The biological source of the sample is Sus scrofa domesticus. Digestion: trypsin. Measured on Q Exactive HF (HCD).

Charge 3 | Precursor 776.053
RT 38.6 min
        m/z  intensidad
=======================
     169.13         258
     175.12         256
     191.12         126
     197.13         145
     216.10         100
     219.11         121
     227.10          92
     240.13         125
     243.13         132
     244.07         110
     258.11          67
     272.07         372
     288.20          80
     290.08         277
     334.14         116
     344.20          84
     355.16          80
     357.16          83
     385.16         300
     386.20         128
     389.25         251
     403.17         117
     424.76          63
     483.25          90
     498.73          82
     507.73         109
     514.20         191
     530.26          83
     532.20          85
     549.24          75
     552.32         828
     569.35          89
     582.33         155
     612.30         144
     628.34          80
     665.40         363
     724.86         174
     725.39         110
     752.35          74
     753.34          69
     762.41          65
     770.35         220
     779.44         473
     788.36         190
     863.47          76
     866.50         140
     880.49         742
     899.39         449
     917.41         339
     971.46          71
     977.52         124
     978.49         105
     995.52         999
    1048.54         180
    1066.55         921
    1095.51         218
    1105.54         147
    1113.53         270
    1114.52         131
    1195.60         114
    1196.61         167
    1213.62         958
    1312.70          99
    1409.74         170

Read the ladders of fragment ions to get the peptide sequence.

The precursor sits at m/z 776.053 with charge 3+, so the neutral mass is 2325.137 Da.

y series, read from the C-terminus, starting from water plus a proton (19.018):
y1 175.12: +156.10 = R
y2 288.20: +113.08 = L/I
y3 389.25: +101.05 = T
y4 552.32: +163.07 = Y
y5 665.40: +113.08 = L/I
y6 779.44: +114.04 = N
y7 880.49: +101.05 = T
y8 995.52: +115.03 = D
y9 1066.55: +71.03 = A
y10 1213.62: +147.07 = F
y11 1312.70: +99.08 = V
y12 1409.74: +97.04 = P
Last y ion to whole peptide (MH+): 916.40 = an open gap

b ladder as read from the N-terminus, with a proton (1.007) as the base:
b2 290.08: +289.07 = a gap (could be C(+57.02) + E, in either order)
b3 403.17: +113.09 = L/I
b4 532.20: +129.03 = E
b6 788.36: +256.16 = a gap (could be K + Q, in either order)
b7 917.41: +129.05 = E
b9 1113.53: +196.12 = a gap (could be P + V, in either order)

Reading, N- to C-terminus: {289.07}LE{256.16}EPVFADTNLYTLR (unresolved stretches are given as masses). Read L as L or I.

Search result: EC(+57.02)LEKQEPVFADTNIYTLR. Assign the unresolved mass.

The gap of 289.07 is EC(+57.02), calculated 289.073.
The gap of 256.16 is KQ, calculated 256.154.
Total: 2325.131 Da calculated, 2325.137 Da from the precursor.

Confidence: 99%
Assigned peaks: int PV-CO (169.13) | y1 (175.12) | int FA-CO (191.12) | int PV (197.13) | int TN (216.10) | int FA (219.11) | int EP (227.10) | int LE (243.13) | int QE (258.11) | b2-H2O (272.07) | y2 (288.20) | b2 (290.08) | int FAD (334.14) | int PVF (344.20) | int QEP (355.16) | b3-H2O (385.16) | int EKQ (386.20) | y3 (389.25) | b3 (403.17) | b8-H2O++ (498.73) | b8++ (507.73) | b4-H2O (514.20) | int PVFAD (530.26) | b4 (532.20) | y4 (552.32) | y5 (665.40) | y6-NH3 (762.41) | b6-H2O (770.35) | y6 (779.44) | b6 (788.36) | y7-NH3 (863.47) | y7 (880.49) | b7-H2O (899.39) | b7 (917.41) | y8-NH3 (978.49) | y8 (995.52) | y9-H2O (1048.54) | y9 (1066.55) | b9-H2O (1095.51) | b9 (1113.53) | y10-H2O (1195.60) | y10-H2O 13C (1196.61) | y10 (1213.62) | y11 (1312.70) | y12 (1409.74)